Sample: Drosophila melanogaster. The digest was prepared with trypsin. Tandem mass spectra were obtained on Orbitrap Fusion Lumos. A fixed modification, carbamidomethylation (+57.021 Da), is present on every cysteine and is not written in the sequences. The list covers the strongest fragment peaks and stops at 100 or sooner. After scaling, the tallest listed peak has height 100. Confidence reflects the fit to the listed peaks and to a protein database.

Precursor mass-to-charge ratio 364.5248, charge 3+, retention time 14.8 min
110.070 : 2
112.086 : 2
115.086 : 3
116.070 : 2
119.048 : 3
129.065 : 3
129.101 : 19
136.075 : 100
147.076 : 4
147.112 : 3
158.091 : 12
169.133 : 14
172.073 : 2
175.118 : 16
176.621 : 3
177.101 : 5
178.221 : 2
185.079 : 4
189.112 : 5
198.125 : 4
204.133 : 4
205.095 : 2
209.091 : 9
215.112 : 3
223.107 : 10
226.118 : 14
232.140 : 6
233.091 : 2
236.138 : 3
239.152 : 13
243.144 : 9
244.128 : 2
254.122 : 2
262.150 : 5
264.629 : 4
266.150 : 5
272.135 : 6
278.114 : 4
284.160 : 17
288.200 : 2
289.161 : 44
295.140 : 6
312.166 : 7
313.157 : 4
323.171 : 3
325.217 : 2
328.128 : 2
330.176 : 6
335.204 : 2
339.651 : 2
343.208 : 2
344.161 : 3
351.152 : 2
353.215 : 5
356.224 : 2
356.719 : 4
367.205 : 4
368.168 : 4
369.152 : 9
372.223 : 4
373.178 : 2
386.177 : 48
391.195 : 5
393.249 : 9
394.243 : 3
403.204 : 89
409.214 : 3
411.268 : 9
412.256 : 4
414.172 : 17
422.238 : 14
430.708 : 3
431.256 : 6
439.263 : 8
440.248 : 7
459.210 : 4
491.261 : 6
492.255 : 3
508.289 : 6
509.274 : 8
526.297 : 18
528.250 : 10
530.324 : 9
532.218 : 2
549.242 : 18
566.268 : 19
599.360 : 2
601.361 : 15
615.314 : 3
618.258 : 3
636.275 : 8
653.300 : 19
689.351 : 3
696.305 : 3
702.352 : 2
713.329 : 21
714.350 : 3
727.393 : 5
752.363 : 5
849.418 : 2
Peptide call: NKPVSYNGGR (confident, 99%)
Modified residues: none
Formula: C46H74N16O15
Monoisotopic mass: 1090.5520 Da
Cleavages seen: 8 of 9
Order not shown by the fragments: N1-K2
Peak identities: y_1+ 175.118 | y_2+ 232.140 | y_3+ 289.161 | y_4+ 403.204 | y_5+ 566.268 | y_6+ 653.300 | y_7+ 752.363 | y_8+ 849.418 | b_2+ 243.144 | b_4+ 439.263 | b_5+ 526.297 | b_6+ 689.351 | y_1-NH3+ 158.091 | y_2-NH3+ 215.112 | y_3-NH3+ 272.135 | y_4-NH3+ 386.177 | y_5-NH3+ 549.242 | y_6-NH3+ 636.275 | y_7-NH3++ 368.168 | b_2-NH3+ 226.118 | b_3-NH3+ 323.171 | b_4-NH3+ 422.238 | b_5-H2O+ 508.289 | b_5-NH3+ 509.274 | a_4+ 411.268 | internal-NG 172.073 | internal-PVS-H2O 266.150 | internal-YN 278.114 | internal-PVS 284.160 | internal-KPVS 412.256 | imm(R-NH3) 112.086 | imm(Y) 136.075